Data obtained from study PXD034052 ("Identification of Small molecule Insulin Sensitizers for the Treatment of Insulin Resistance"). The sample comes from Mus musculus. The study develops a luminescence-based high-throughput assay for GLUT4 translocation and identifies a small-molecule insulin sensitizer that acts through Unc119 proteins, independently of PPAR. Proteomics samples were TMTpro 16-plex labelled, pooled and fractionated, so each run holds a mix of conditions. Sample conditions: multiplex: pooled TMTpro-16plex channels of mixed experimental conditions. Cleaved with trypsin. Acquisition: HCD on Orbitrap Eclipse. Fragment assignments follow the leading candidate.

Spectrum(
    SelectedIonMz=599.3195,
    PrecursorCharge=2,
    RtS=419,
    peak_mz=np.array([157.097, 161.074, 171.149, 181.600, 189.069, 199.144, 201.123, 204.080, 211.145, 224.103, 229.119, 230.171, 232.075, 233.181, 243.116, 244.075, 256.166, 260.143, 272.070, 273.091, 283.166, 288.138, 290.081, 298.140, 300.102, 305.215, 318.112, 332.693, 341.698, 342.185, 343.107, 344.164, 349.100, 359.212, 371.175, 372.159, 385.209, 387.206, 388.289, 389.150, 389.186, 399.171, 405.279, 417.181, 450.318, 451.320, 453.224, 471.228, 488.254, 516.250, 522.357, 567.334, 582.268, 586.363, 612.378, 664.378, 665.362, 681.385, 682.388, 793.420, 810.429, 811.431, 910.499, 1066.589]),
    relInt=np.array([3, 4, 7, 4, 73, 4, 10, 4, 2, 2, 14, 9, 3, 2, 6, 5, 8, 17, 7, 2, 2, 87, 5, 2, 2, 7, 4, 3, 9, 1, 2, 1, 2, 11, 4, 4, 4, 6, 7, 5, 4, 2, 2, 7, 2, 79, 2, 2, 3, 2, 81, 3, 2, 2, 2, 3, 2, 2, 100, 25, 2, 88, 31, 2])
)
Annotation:
451.320,y(1)
522.357,y(2)
682.388,y(3)
811.431,y(4)
910.499,y(5)
1066.589,y(7)
189.069,b(2)
288.138,b(3)
387.206,b(4)
516.250,b(5)
664.378,y(3)-H2O
665.362,y(3)-NH3
793.420,y(4)-H2O
161.074,a(2)
260.143,a(3)
359.212,a(4)
488.254,a(5)
157.097,GV internal
171.149,VV-CO internal
199.144,VV internal
201.123,VE-CO internal
204.080,C[+57.0215]A-CO internal
229.119,VE internal
232.075,C[+57.0215]A internal
256.166,GVV internal
272.070,EC[+57.0215]-H2O internal
290.081,EC[+57.0215] internal
385.209,GVVE internal
389.150,VEC[+57.0215] internal
305.215,whole tag
Proposed peptides:
- MGVVEC[+57.0215]AK[+304.2071] 99%
Modifications: carbamidomethylation on C6 and a TMTpro tag on K8
Calculated monoisotopic mass: 1196.6218 Da
Precursor mass error: +2.2 ppm
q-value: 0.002
Protein: Proliferation-associated protein 2G4 (Pa2g4, P50580)
Organism: Mus musculus
Neutral mass: 1196.624 Da
Order taken from the database: none